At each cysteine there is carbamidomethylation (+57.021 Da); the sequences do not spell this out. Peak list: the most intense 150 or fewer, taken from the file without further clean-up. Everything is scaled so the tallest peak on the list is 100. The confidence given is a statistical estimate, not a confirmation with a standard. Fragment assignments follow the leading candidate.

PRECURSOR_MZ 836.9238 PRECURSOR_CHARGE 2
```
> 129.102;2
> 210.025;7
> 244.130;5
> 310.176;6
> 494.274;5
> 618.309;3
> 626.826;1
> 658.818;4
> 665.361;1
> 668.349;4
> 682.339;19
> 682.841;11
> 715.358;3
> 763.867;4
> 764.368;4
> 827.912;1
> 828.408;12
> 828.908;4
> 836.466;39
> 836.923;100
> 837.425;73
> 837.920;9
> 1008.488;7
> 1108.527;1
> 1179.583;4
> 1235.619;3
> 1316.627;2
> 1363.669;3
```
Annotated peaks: 310.176 [y2], 665.361 [y5], 1108.527 [y9], 1179.583 [y10], 1316.627 [y11], 658.818 [y11++], 715.358 [y12++], 244.130 [b3], 494.274 [b5], 1008.488 [b10], 1235.619 [b12], 618.309 [b12++], 1363.669 [b13], 682.339 [b13++], 763.867 [b14++], 129.102 [y1-H2O], 827.912 [parent-H2O++], 828.408 [parent-NH3++], 836.923 [parent++], 682.841 [b13++ M+1], 764.368 [b14++ M+1], 828.908 [parent-NH3++ M+1], 837.425 [parent++ M+1], 837.920 [parent++ M+2]
Peptide call: SGVIHAGRDDLNQYK (very high, 99%)
Mods: none
Molecular formula: C71H113N23O24
Precursor error: +0.1 ppm
Matched intensity: 85%
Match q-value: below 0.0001
Protein: NADP-dependent malic enzyme (maeB, Q88CU5)
Species: Pseudomonas putida
Measured neutral mass: 1671.833 Da

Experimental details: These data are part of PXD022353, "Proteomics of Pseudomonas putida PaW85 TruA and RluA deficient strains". The specimen is from Pseudomonas putida KT2440. Recorded for this sample: strain: PaW85 (KT2440 isogenic); material: whole cells; genotype: truA deletion; medium: M9 glucose + casamino acids; time: mid-log phase. Enzyme used for proteolysis: trypsin. Instrument used: LTQ Orbitrap XL.